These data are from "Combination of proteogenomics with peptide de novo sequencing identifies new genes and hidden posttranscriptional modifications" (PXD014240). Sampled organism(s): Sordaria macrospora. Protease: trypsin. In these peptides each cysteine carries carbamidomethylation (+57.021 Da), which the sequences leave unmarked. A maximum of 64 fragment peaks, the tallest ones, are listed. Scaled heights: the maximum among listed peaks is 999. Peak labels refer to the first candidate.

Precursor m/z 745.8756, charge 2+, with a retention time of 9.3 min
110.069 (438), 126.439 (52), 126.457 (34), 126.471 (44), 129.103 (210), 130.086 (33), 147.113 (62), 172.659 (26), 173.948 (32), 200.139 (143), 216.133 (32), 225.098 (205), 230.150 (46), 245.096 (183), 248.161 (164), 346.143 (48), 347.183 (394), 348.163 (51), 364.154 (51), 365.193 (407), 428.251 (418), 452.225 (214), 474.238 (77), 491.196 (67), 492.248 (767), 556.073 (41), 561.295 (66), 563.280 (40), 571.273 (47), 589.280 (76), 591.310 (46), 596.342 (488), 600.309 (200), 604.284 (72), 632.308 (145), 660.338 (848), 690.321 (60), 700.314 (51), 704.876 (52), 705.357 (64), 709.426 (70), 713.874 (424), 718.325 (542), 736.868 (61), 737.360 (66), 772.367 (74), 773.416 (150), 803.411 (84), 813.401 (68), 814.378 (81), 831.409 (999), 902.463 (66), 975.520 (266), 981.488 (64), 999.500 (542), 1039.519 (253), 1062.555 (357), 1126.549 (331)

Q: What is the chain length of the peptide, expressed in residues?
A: 13 residues.

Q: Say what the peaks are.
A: 110.069 [H immonium]; 129.103 [y1-H2O]; 130.086 [y1-NH3]; 147.113 [y1]; 200.139 [a2]; 225.098 [int HS]; 230.150 [y2-H2O]; 245.096 [int PM(ox)]; 248.161 [y2]; 346.143 [int PM(ox)T]; 347.183 [b3-H2O]; 348.163 [b3-NH3]; 365.193 [b3]; 428.251 [y4-CH4SO]; 452.225 [b4]; 474.238 [y4-H2O]; 491.196 [int HSHE]; 492.248 [y4]; 563.280 [y5]; 571.273 [b5-H2O]; 589.280 [b5]; 596.342 [y6-CH4SO]; 600.309 [y11-CH4SO++]; 632.308 [y11++]; 660.338 [y6]; 700.314 [b6-H2O]; 709.426 [y7-CH4SO]; 713.874 [p-CH4SO++]; 718.325 [b6]; 736.868 [p-H2O++]; 737.360 [p-NH3++]; 773.416 [y7]; 803.411 [a7]; 813.401 [b7-H2O]; 814.378 [b7-NH3]; 831.409 [b7]; 902.463 [y8]; 975.520 [y9-CH4SO]; 981.488 [b9-H2O]; 999.500 [b9]; 1039.519 [y9]; 1062.555 [y10-CH4SO]; 1126.549 [y10]

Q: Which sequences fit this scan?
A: NLHSHEIPAPM(ox)TK
Posterior probability: 99%